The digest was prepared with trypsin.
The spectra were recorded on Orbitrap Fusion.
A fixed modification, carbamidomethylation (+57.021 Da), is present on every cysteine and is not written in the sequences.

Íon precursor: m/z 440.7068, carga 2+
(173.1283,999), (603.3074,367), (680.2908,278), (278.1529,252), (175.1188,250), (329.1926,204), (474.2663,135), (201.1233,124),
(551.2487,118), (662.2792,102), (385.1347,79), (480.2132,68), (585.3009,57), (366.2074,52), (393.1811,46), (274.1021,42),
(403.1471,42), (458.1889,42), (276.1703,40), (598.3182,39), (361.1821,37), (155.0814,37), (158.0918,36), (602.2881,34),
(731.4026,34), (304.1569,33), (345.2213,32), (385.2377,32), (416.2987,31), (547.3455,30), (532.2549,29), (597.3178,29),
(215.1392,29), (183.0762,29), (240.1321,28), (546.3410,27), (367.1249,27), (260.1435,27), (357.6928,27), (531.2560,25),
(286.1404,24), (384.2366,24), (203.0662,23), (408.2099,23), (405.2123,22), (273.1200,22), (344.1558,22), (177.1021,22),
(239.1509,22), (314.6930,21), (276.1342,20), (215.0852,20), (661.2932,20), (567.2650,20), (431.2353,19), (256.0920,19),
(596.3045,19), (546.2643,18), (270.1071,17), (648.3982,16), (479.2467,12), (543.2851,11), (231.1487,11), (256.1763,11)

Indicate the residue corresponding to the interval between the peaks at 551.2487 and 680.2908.
gap=129.0421; residue=glutamate (E); residue mass=129.0426

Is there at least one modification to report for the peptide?
Negative.

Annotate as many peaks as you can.
y2 at 278.1529 | y3 at 393.1811 | y4 at 480.2132 | y5 at 551.2487 | y6 at 680.2908 | b2 at 201.1233 | y2-H2O at 260.1435 | y6-H2O at 662.2792 | a2 at 173.1283 | internal-SD at 203.0662 | internal-ASD-H2O at 256.0920 | internal-ASD at 274.1021 | internal-EASD at 403.1471

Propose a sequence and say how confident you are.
{"SIEASDMK": 0.99}

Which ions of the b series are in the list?
b2.